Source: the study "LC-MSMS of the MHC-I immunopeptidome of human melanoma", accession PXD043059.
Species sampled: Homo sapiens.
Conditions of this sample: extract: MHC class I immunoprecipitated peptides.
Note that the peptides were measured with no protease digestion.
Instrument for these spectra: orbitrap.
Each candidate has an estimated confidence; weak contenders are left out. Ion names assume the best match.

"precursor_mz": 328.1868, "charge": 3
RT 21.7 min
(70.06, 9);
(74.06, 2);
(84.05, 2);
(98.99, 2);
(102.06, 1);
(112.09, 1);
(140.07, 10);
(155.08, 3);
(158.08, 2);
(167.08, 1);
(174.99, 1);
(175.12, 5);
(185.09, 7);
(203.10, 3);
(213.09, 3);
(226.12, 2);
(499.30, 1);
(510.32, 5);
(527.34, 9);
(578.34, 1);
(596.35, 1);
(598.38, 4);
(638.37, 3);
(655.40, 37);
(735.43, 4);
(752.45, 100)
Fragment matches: y1 +R = 175.12; y4 +PVR = 527.34; y5 +A = 598.38; y6 +G = 655.40; y7 +P = 752.45; y4-NH3 = 510.32; y6-NH3 = 638.37; y7-NH3 = 735.43; b2-H2O = 213.09; a1 = 102.06; a2 = 203.10; int(PG) = 155.08; int(PGA) = 226.12; int(PGAPVR) = 578.34; immonium T = 74.06; immonium E-H2O = 84.05; immonium R-NH3 = 112.09
Match: ETPGAPVRR [confident, 99%]
Mass error: +3.0 ppm
Explained intensity: 84%
Protein: Oxysterol-binding protein-related protein 5 (OSBPL5, Q9H0X9)
Position in protein: 331-339
Taxon: Homo sapiens
Precursor neutral mass: 981.539 Da